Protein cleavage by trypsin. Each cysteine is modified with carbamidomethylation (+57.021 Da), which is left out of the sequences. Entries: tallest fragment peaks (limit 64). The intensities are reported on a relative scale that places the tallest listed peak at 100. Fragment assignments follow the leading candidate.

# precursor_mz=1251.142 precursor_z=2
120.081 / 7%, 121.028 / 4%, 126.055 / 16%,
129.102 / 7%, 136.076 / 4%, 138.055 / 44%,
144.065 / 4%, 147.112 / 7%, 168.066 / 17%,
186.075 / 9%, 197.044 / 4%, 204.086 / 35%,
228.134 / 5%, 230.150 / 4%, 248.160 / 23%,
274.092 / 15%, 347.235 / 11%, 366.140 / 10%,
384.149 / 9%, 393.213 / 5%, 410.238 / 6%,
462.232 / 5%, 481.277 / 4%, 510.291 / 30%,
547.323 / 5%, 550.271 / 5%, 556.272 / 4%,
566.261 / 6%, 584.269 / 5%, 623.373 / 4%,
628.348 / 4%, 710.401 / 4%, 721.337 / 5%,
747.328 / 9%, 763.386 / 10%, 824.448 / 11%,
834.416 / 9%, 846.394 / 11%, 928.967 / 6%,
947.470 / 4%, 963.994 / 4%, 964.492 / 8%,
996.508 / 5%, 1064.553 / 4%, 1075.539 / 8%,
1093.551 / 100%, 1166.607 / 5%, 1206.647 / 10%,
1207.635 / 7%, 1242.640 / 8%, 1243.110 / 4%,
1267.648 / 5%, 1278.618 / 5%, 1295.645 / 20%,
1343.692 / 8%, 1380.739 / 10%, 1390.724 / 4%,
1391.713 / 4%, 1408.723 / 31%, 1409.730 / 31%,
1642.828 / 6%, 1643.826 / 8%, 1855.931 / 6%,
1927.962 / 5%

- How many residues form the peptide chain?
  25 amino acid residues.

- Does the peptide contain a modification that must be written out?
  No, none.

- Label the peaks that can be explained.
  147.11 is y1 +K; 248.16 is y2 +T; 347.24 is y3 +V; 510.29 is y4 +Y; 623.37 is y5 +I; 710.40 is y6 +S; 824.45 is y7 +N; 996.51 is y9 +GD; 1093.55 is y10 +P; 1206.65 is y11 +I; 1343.69 is y12 +H; 1642.83 is y15 +GNQ; 1855.93 is y18 +GGV; 963.99 is y19(2+) +A; 228.13 is b3 +GLG; 462.23 is b5 +FS; 1295.65 is b14; 1408.72 is b15 +I; 129.10 is y1-H2O; 230.15 is y2-H2O; 1075.54 is y10-H2O; 628.35 is b7-H2O; 1278.62 is b14-NH3; 1390.72 is b15-H2O; 1391.71 is b15-NH3; 1267.65 is a14; 1380.74 is a15; 1242.64 is prec-NH3(2+); 384.15 is int. PGDN; 584.27 is int. PGDNSI; 120.08 is Imm-F; 136.08 is Imm-Y; 964.49 is y19(2+) iso1; 1409.73 is b15 iso1; 1643.83 is y15 iso1

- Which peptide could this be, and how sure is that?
  GLGFSIAGGVGNQHIPGDNSIYVTK 99%

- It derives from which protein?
  Disks large homolog 2 (Dlg2, Q91XM9), residues 202 to 226; the same sequence is also encoded elsewhere (other genes: 5).

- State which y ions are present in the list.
  y1, y2, y3, y4, y5, y6, y7, y9, y10, y11, y12, y15, y18 and y19.

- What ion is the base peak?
  What appears at m/z 1093.551 is y10, namely the last 10 residues (PGDNSIYVTK), charge 1+.